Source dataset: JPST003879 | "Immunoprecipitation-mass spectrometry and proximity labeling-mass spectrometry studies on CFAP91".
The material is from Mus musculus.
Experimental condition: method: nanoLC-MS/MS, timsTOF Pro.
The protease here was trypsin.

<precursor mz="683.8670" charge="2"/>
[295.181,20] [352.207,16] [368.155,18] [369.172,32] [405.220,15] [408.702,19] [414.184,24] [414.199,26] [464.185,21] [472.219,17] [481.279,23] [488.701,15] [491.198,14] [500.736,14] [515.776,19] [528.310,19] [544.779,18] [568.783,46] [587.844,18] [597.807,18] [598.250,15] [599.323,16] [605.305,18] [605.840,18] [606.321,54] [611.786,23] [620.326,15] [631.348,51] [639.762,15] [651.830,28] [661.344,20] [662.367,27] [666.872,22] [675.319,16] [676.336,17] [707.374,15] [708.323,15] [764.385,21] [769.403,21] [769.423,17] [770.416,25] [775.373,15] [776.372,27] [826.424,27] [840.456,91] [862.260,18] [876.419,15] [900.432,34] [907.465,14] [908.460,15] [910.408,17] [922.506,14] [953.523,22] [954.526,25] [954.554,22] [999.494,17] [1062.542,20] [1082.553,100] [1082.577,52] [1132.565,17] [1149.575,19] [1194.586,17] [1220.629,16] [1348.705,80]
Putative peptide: [Carbamidomethyl]-VQELAHELATAK - 40%
Observed mass: 1365.719 Da
Peaks accounted for:
[295.181,20][?] [352.207,16][?] [368.155,18][?] [369.172,32][?] [405.220,15][?] [408.702,19][?] [414.184,24][?] [414.199,26][b3] [464.185,21][?] [472.219,17][?] [481.279,23][?] [488.701,15][?] [491.198,14][?] [500.736,14][?] [515.776,19][b9-H2O^2+] [528.310,19][?] [544.779,18][?] [568.783,46][?] [587.844,18][?] [597.807,18][?] [598.250,15][?] [599.323,16][?] [605.305,18][?] [605.840,18][?] [606.321,54][?] [611.786,23][?] [620.326,15][?] [631.348,51][?] [639.762,15][?] [651.830,28][?] [661.344,20][?] [662.367,27][?] [666.872,22][?] [675.319,16][?] [676.336,17][?] [707.374,15][?] [708.323,15][?] [764.385,21][?] [769.403,21][?] [769.423,17][y7] [770.416,25][?] [775.373,15][?] [776.372,27][?] [826.424,27][?] [840.456,91][y8] [862.260,18][?] [876.419,15][?] [900.432,34][?] [907.465,14][?] [908.460,15][?] [910.408,17][?] [922.506,14][?] [953.523,22][y9] [954.526,25][y9 isotope] [954.554,22][?] [999.494,17][?] [1062.542,20][?] [1082.553,100][?] [1082.577,52][y10] [1132.565,17][b10-NH3] [1149.575,19][b10] [1194.586,17][?] [1220.629,16][b11] [1348.705,80][?]